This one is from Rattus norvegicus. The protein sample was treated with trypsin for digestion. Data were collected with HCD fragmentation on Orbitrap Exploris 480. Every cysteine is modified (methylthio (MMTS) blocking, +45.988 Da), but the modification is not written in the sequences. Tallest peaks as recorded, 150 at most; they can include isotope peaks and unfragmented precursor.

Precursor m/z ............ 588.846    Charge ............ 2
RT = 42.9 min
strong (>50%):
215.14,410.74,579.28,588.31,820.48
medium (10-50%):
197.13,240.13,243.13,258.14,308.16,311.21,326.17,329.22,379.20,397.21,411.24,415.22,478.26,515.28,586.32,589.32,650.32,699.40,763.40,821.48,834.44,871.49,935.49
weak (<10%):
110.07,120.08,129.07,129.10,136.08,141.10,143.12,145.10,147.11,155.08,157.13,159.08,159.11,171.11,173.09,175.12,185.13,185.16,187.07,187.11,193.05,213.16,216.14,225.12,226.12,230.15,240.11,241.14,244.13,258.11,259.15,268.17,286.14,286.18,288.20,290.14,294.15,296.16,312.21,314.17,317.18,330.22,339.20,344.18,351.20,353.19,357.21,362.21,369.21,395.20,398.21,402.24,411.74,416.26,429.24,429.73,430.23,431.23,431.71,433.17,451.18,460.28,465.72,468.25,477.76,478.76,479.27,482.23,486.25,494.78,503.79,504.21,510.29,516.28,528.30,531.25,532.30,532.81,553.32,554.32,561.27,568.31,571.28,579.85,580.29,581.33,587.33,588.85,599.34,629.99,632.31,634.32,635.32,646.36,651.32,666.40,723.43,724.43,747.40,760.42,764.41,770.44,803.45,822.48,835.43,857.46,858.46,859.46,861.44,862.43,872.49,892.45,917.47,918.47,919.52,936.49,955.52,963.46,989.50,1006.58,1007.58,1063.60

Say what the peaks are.
175.12: y1
288.20: y2
416.26: y3
553.32: y4
666.40: y5
723.43: y6
362.21: y6++
820.48: y7
410.74: y7++
460.28: y8++
1006.58: y9
503.79: y9++
1063.60: y10
532.30: y10++
171.11: b2
258.14: b3
357.21: b4
803.45: y7-NH3
494.78: y9-H2O++
240.13: b3-H2O
339.20: b4-H2O
871.49: b9-H2O
143.12: a2
230.15: a3
329.22: a4
588.85: precursor++
268.17: int PGI
110.07: immonium H
241.14: b3-H2O isotope
259.15: b3 isotope
330.22: a4 isotope
411.24: y7++ isotope
411.74: y7++ 2nd isotope
532.81: y10++ isotope
554.32: y4 isotope
724.43: y6 isotope
821.48: y7 isotope
822.48: y7 2nd isotope
872.49: b9-H2O isotope
1007.58: y9 isotope

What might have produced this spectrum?
1) IGSVPGIHQLR 99%
Probably co-isolated: EITALAPSTM[Oxidation]K (2+), giving y1 147.11, b2 243.13, y2 294.15, b3 344.18, y3 395.20, b4 415.22, y4 482.23, b5 528.30, y5 579.28, b6 599.34, y6 650.32, y7 763.40, y8 834.44, y9 935.49